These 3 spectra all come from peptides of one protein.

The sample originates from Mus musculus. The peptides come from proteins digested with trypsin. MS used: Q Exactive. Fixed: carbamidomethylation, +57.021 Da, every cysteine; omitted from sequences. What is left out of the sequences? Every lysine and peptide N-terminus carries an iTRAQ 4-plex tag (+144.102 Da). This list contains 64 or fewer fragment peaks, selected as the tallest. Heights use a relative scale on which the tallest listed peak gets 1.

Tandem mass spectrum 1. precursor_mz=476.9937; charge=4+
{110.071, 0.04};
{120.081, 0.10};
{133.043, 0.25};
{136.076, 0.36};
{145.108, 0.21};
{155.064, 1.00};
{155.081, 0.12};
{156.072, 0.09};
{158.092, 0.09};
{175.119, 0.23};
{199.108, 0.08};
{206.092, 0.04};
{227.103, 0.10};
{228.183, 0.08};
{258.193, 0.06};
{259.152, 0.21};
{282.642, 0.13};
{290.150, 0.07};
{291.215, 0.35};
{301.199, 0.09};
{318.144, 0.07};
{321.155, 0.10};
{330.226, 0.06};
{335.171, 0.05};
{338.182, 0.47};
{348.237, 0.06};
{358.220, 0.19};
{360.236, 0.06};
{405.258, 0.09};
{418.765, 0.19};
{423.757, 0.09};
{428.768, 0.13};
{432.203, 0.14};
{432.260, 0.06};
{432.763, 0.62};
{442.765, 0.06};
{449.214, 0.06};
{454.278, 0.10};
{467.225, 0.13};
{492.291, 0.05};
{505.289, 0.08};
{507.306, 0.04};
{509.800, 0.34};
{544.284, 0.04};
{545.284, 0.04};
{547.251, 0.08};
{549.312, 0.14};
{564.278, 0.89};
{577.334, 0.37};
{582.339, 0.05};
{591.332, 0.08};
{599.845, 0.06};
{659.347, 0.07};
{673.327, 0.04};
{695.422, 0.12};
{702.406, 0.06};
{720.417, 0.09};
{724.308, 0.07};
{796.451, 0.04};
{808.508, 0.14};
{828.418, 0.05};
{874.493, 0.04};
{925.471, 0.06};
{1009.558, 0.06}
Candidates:
1. NVFSKPGYCPEYR	confident
Peak annotations: {"y1": 175.119, "y2": 338.182, "y3": 467.225, "y4": 564.278, "y4^2+": 282.642, "y5": 724.308, "b1": 259.152, "b2": 358.220, "b3": 505.289, "b5^2+": 432.763, "b7^2+": 509.800, "b8^2+": 591.332, "y1-NH3": 158.092, "y2-NH3": 321.155, "y3-H2O": 449.214, "y4-NH3": 547.251, "b5-H2O^2+": 423.757, "a2": 330.226, "internal-PG": 155.081, "internal-PE-CO": 199.108, "internal-PE": 227.103, "internal-PGY": 318.144, "internal-SK": 360.236, "internal-FSK": 507.306, "immonium F": 120.081, "immonium C(cam)": 133.043, "immonium Y": 136.076, "tag ion": 145.108}

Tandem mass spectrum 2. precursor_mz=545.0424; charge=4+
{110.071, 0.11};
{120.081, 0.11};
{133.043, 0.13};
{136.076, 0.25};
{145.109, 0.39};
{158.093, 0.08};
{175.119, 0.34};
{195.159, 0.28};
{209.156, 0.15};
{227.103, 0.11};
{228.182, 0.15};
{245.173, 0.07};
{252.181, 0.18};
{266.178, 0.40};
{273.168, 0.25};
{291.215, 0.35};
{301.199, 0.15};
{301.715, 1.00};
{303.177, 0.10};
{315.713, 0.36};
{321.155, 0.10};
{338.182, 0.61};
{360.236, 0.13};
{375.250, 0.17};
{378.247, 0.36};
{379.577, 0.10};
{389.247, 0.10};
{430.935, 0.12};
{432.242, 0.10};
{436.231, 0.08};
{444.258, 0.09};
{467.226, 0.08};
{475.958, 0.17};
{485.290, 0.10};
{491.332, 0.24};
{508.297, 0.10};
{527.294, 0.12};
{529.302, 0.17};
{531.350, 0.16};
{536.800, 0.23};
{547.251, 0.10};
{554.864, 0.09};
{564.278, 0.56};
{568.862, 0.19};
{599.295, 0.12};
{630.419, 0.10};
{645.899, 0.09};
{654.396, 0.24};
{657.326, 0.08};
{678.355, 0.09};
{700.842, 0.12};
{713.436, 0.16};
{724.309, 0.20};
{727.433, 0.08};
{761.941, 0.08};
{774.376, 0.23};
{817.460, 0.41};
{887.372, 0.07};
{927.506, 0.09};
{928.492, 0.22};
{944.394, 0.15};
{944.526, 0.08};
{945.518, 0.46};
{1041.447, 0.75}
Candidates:
1. KNVFSKPGYCPEYR	confident
Peak annotations: {"y1": 175.119, "y2": 338.182, "y3": 467.226, "y4": 564.278, "y5": 724.309, "y6": 887.372, "y7": 944.394, "y8": 1041.447, "y9^2+": 657.326, "y10^2+": 700.842, "y11^2+": 774.376, "b1^2+": 209.156, "b2": 531.350, "b2^2+": 266.178, "b3": 630.419, "b3^2+": 315.713, "b4^2+": 389.247, "b6^2+": 568.862, "b6^3+": 379.577, "b8^2+": 645.899, "b8^3+": 430.935, "b9^2+": 727.433, "b9^3+": 485.290, "y1-NH3": 158.093, "y2-NH3": 321.155, "y4-NH3": 547.251, "internal-PE": 227.103, "internal-SK": 360.236, "immonium F": 120.081, "immonium C(cam)": 133.043, "immonium Y": 136.076, "tag ion": 145.109}

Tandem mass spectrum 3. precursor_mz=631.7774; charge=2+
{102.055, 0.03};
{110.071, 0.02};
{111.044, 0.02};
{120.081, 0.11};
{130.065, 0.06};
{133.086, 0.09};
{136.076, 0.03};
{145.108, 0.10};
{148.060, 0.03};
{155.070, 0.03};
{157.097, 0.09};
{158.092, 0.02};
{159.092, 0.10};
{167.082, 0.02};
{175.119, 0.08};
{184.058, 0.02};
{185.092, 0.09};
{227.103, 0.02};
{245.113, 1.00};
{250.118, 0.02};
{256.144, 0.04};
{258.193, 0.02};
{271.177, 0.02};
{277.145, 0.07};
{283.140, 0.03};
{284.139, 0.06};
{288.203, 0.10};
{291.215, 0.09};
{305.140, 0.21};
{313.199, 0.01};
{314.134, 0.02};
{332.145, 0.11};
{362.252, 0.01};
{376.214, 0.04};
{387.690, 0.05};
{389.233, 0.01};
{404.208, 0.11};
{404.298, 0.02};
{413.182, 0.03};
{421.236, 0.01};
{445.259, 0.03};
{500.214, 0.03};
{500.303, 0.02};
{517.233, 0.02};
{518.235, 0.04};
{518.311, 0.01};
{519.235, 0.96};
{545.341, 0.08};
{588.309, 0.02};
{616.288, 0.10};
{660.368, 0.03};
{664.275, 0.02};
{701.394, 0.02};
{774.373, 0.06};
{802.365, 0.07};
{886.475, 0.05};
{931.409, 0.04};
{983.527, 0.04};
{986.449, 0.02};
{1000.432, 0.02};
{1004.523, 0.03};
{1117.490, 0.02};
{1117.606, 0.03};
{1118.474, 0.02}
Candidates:
1. CVDPWESPE	confident
Peak annotations: {"y1": 148.060, "y2": 245.113, "y3": 332.145, "b1": 305.140, "b2": 404.208, "b3": 519.235, "b4": 616.288, "b5": 802.365, "b6": 931.409, "y2-H2O": 227.103, "y3-H2O": 314.134, "b7-H2O": 1000.432, "a1": 277.145, "a2": 376.214, "a5": 774.373, "internal-SP-CO": 157.097, "internal-SP-H2O": 167.082, "internal-SP": 185.092, "internal-PW-CO": 256.144, "internal-PW": 284.139, "internal-PWE": 413.182, "internal-PWES": 500.214, "immonium E": 102.055, "immonium W": 159.092, "tag ion": 145.108}

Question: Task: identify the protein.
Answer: WAP four-disulfide core domain protein 15B (Wfdc15b, Q9JHY4).

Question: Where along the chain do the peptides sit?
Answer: KNVFSKPGYCPEYR (27-40), NVFSKPGYCPEYR (28-40), CVDPWESPE (72-80).

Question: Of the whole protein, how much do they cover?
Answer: Sequence coverage is 29% (23 of 80 residues).